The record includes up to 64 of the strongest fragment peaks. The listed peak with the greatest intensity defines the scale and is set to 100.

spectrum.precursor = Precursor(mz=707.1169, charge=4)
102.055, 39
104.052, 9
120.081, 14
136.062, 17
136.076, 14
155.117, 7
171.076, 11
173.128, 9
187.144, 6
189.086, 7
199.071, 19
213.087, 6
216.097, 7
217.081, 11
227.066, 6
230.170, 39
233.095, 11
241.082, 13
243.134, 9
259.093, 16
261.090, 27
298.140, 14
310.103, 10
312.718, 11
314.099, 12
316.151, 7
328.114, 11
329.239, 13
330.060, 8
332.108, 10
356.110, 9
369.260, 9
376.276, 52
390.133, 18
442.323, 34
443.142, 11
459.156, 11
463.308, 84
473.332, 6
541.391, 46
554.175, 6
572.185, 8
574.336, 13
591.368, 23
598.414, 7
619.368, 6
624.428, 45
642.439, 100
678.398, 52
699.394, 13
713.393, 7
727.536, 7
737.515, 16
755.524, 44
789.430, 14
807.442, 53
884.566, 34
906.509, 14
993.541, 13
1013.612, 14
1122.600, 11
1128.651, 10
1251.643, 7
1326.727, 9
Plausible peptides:
1. (tmt)-VLVTIEEDDTVMEESVESQSK(tmt), probability 99%
Chemical formula: C114[13C]8H203N25[15N]2O46S; Theoretical neutral mass: 2824.4305 Da; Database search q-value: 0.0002; Protein's organism: Rattus norvegicus
Matched peaks: 102.055 -> Imm-E, 104.052 -> Imm-M, 189.086 -> internal DT-CO, 199.071 -> internal DT-H2O, 216.097 -> internal SQ, 217.081 -> internal DT, 230.170 -> tag ion, 233.095 -> internal ME-CO, 241.082 -> internal EE-H2O, 243.134 -> internal IE, 259.093 -> internal EE, 261.090 -> internal ME, 298.140 -> internal DTV-H2O, 314.099 -> internal DDT-H2O, 316.151 -> internal DTV, 329.239 -> b1, 332.108 -> internal DDT, 376.276 -> y1, 390.133 -> internal MEE, 442.323 -> b2, 463.308 -> y2, 541.391 -> b3, 574.336 -> y3-NH3, 591.368 -> y3, 624.428 -> b4-H2O, 642.439 -> b4, 678.398 -> y4, 737.515 -> b5-H2O, 755.524 -> b5, 789.430 -> y5-H2O, 807.442 -> y5, 884.566 -> b6, 906.509 -> y6, 993.541 -> y7, 1013.612 -> b7

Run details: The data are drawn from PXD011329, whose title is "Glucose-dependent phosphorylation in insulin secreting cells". Sampled organism(s): Rattus norvegicus. Experimental condition: strain: INS-1E; material: cell lysate; medium: Krebs-Ringer bicarbonate HEPES buffer; extract: TiO2 phosphopeptide-enriched; multiplexed conditions: high glucose 16.7 mM and low glucose 2.5 mM at 5, 30 and 60 min. Protease: trypsin. Acquisition was done on LTQ Orbitrap Elite.